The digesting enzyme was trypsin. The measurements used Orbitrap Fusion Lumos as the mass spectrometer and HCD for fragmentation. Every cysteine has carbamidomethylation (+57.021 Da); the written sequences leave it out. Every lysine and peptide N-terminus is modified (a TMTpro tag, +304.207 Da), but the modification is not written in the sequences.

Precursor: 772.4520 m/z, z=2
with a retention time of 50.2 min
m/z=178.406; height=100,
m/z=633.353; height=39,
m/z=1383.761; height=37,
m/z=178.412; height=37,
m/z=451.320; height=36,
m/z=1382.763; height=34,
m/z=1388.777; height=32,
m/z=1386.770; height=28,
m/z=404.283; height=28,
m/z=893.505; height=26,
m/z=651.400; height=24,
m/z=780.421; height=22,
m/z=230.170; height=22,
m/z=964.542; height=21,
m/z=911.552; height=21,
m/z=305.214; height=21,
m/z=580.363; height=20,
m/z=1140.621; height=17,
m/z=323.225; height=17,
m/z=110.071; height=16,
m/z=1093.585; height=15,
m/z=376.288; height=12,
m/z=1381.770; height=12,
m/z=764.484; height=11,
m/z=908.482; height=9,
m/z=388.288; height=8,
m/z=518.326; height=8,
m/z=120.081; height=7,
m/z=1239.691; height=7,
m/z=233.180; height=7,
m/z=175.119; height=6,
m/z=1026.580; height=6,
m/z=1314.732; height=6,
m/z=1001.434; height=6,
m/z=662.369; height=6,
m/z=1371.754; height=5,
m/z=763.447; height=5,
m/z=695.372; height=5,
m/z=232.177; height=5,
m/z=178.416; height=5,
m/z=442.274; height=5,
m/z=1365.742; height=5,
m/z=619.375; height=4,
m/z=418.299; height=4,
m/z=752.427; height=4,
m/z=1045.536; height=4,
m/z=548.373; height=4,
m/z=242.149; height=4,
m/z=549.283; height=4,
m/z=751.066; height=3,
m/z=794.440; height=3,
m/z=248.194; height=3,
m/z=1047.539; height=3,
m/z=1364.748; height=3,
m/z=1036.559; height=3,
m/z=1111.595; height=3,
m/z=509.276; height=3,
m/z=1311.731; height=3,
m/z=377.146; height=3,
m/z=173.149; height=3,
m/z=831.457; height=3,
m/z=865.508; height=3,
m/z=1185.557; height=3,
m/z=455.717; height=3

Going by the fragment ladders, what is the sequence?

Charge 2+ and m/z 772.4520 put the neutral mass of the precursor at 1542.889 Da.

Reading from the C-terminal end, the y series starts at water plus a proton (19.018):
y1 451.320: +432.302 = K(+304.21)
y2 580.363: +129.043 = E
y3 651.400: +71.037 = A
y4 764.484: +113.084 = L/I
y5 911.552: +147.068 = F
y6 1026.580: +115.028 = D
y7 1140.621: +114.041 = N
Whole peptide (MH+) minus the last y ion: 403.28 = V with the terminal +304.21

Beginning at a proton (1.007), read the b ions from the N-terminus:
b1 404.283: +403.276 = V with the terminal +304.21
b2 518.326: +114.043 = N
b3 633.353: +115.027 = D
b4 780.421: +147.068 = F
b5 893.505: +113.084 = L/I
b6 964.542: +71.037 = A
b7 1093.585: +129.043 = E
From: last b ion; to: whole peptide (MH+ - H2O); difference: 432.30 = K(+304.21)

The matching sequence is VNDFLAEK, which has a calculated mass of 1542.890 Da. The mass differences alone cannot distinguish L from I.

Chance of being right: 99%
Peak annotations: 451.320 (y1), 580.363 (y2), 651.400 (y3), 764.484 (y4), 911.552 (y5), 1026.580 (y6), 1140.621 (y7), 404.283 (b1), 518.326 (b2), 633.353 (b3), 780.421 (b4), 893.505 (b5), 964.542 (b6), 1093.585 (b7), 376.288 (a1), 752.427 (a4), 865.508 (a5), 763.447 (precursor-H2O++), 377.146 (internal NDF), 120.081 (immonium F), 305.214 (whole tag)